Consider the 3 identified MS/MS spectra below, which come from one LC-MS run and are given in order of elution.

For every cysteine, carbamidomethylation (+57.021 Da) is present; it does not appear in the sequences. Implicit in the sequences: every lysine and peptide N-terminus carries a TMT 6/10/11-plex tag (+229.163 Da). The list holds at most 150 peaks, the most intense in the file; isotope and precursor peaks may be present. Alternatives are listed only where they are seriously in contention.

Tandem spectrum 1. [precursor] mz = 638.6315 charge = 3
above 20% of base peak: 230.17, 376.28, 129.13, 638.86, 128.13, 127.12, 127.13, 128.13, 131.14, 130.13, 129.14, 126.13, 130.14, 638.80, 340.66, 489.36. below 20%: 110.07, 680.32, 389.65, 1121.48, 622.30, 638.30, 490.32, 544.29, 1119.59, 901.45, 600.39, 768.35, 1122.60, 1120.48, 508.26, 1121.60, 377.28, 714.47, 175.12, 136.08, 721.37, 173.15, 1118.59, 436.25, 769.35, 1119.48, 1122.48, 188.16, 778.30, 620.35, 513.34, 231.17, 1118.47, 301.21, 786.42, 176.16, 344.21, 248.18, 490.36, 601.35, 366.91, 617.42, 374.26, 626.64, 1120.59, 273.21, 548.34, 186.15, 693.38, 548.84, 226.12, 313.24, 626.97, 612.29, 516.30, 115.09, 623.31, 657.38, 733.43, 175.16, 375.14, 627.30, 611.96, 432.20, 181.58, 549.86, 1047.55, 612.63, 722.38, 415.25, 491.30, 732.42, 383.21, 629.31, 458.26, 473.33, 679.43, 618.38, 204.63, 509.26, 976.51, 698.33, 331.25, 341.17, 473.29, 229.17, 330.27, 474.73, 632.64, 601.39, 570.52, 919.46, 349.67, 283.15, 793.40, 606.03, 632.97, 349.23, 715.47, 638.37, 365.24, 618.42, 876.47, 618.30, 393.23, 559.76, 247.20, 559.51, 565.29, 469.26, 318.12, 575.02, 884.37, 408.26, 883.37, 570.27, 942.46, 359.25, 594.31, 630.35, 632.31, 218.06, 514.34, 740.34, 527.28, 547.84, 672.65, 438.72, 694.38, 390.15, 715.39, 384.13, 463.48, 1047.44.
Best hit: S(ph)HEDIM(ox)GSNQNK
Confidence in the match: 99%
Runners-up: nothing close
Calculated mass: 1912.8756 Da
Precursor mass error: -1.5 ppm
Precursor neutral mass: 1912.873 Da
Fragment annotation: 230.17: tag ion, 376.28: y1, 129.13: reporter, 128.13: reporter, 127.12: reporter, 127.13: reporter, 128.13: reporter, 131.14: reporter, 130.13: reporter, 129.14: reporter, 126.13: reporter, 130.14: reporter, 340.66: b4-H3PO4++, 110.07: imm(H), 680.32: b4-H3PO4, 389.65: b4++, 490.32: y2, 1120.48: b8-CH4SO 2nd isotope, 377.28: y1 isotope, 1118.59: y8-H2O, 436.25: b2-H3PO4, 1119.48: b8-CH4SO isotope, 778.30: b4, 231.17: tag ion isotope, 1118.47: b8-CH4SO, 601.35: y3-NH3, 732.42: y4, 618.38: y3, 341.17: b4-H3PO4++ isotope, 473.29: y2-NH3, 283.15: b3-H3PO4++, 793.40: b5-H3PO4, 876.47: y6, 565.29: b3-H3PO4, 359.25: y1-NH3, 390.15: b4++ isotope, 715.39: y4-NH3

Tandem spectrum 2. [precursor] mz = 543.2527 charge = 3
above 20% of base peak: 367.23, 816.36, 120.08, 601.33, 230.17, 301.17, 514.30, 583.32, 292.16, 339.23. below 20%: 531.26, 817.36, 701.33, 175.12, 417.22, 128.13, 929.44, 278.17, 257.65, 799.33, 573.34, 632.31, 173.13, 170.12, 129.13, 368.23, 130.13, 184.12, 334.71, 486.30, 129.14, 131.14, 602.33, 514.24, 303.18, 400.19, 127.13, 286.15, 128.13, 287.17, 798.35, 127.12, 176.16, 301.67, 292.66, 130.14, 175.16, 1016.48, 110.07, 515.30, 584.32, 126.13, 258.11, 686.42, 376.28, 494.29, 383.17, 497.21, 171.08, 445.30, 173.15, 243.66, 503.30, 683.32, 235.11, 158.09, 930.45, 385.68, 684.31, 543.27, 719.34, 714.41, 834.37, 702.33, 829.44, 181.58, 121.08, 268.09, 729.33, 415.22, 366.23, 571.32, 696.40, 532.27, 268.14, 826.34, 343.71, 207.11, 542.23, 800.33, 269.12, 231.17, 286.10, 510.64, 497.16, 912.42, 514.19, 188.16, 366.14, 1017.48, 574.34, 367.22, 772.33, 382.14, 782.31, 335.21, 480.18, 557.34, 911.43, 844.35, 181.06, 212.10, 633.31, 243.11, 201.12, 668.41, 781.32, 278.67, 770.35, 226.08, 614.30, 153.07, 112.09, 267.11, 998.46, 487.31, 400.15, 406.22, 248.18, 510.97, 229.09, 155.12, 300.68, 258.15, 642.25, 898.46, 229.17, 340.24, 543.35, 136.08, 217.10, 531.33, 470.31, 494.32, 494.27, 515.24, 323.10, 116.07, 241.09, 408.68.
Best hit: HFSIDS(ph)TNNQR
Confidence in the match: 98%
Runners-up: nothing close
Calculated mass: 1626.7354 Da
Precursor mass error: +0.5 ppm
Precursor neutral mass: 1626.736 Da
Fragment annotation: 367.23: b1, 816.36: y7-H3PO4, 120.08: imm(F), 601.33: b3, 230.17: tag ion, 301.17: b3++, 514.30: b2, 583.32: b3-H2O, 292.16: b3-H2O++, 339.23: a1, 531.26: y4, 817.36: y7-H3PO4 isotope, 701.33: y6-H3PO4, 175.12: y1, 417.22: y3, 128.13: reporter, 929.44: y8-H3PO4, 257.65: b2++, 573.34: a3, 632.31: y5, 173.13: internal SI-CO, 129.13: reporter, 368.23: b1 isotope, 130.13: reporter, 184.12: b1++, 486.30: a2, 129.14: reporter, 131.14: reporter, 602.33: b3 isotope, 514.24: y4-NH3, 303.18: y2, 400.19: y3-NH3, 127.13: reporter, 286.15: y2-NH3, 128.13: reporter, 127.12: reporter, 301.67: b3++ isotope, 292.66: b3-H2O++ isotope, 130.14: reporter, 1016.48: y9-H3PO4, 110.07: imm(H), 515.30: b2 isotope, 584.32: b3-H2O isotope, 126.13: reporter, 686.42: a4, 235.11: internal FS, 158.09: y1-NH3, 930.45: y8-H3PO4 isotope, 714.41: b4, 702.33: y6-H3PO4 isotope, 829.44: b5, 121.08: imm(F) isotope, 415.22: b5++, 696.40: b4-H2O, 532.27: y4 isotope, 207.11: internal FS-CO, 231.17: tag ion isotope, 497.16: internal IDS(ph)T, 1017.48: y9-H3PO4 isotope, 574.34: a3 isotope, 633.31: y5 isotope, 243.11: internal NQ, 201.12: internal SI, 614.30: y5-H2O, 112.09: imm(R-NH3), 487.31: a2 isotope, 406.22: b5-H2O++, 229.09: internal NN, 258.15: b2++ isotope, 898.46: b6-H3PO4, 340.24: a1 isotope, 217.10: internal FS-H2O, 515.24: y4-NH3 isotope, 408.68: y7-H3PO4++

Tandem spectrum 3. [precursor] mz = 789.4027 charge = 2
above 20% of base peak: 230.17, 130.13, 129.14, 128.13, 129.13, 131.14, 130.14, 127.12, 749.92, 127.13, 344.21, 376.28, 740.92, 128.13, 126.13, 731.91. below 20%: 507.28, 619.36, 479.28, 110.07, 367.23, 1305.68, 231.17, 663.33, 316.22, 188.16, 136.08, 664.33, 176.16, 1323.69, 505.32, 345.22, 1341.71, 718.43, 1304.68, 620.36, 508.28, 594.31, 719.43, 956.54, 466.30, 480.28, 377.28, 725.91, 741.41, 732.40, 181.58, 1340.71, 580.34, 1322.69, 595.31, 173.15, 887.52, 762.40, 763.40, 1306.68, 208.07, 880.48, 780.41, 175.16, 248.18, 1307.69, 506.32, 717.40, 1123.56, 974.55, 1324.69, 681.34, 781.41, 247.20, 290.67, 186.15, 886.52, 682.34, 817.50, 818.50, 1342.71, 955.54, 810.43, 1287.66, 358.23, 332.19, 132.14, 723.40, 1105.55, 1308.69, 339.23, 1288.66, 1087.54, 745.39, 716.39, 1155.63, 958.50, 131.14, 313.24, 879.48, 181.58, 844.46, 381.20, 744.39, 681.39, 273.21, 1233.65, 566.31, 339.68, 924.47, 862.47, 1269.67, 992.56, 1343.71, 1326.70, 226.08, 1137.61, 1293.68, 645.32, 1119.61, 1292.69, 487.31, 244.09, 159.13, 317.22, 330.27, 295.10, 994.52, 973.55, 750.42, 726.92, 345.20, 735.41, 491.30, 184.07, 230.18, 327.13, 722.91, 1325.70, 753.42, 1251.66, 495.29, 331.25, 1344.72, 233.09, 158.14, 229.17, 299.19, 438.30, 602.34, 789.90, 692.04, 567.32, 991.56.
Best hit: NYSS(ph)VVNEK
Confidence in the match: 99%
Runners-up: nothing close
Calculated mass: 1576.7904 Da
Precursor mass error: +0.3 ppm
Precursor neutral mass: 1576.791 Da
Fragment annotation: 230.17: tag ion, 130.13: reporter, 129.14: reporter, 128.13: reporter, 129.13: reporter, 131.14: reporter, 130.14: reporter, 127.12: reporter, 127.13: reporter, 344.21: b1, 376.28: y1, 128.13: reporter, 126.13: reporter, 507.28: b2, 619.36: y3, 479.28: a2, 231.17: tag ion isotope, 663.33: b4-H3PO4, 316.22: a1, 136.08: imm(Y), 505.32: y2, 345.22: b1 isotope, 718.43: y4, 620.36: y3 isotope, 508.28: b2 isotope, 594.31: b3, 719.43: y4 isotope, 480.28: a2 isotope, 377.28: y1 isotope, 595.31: b3 isotope, 762.40: b5-H3PO4, 763.40: b5-H3PO4 isotope, 506.32: y2 isotope, 886.52: y6-H3PO4, 817.50: y5, 818.50: y5 isotope, 132.14: reporter isotope, 131.14: reporter, 566.31: a3, 487.31: y2-H2O, 317.22: a1 isotope, 973.55: y7-H3PO4, 602.34: y3-NH3, 567.32: a3 isotope

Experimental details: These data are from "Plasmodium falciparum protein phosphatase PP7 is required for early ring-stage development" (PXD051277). The material is from Plasmodium falciparum 3D7. Conditions of this sample: strain: 3D7 DiCre PP7-HA:loxP; material: schizonts (saponin-lysed parasite pellet); medium: RPMI 1640 with Albumax II in human erythrocytes; extract: SMOAC phosphopeptide enrichment, basic reversed-phase fractionation; tmt channels: vehicle (DMSO) vs rapamycin-induced PP7 disruption, 5 each; fraction: fraction 4. Proteins were proteolysed with trypsin. Spectra from Orbitrap Eclipse, fragmentation method HCD.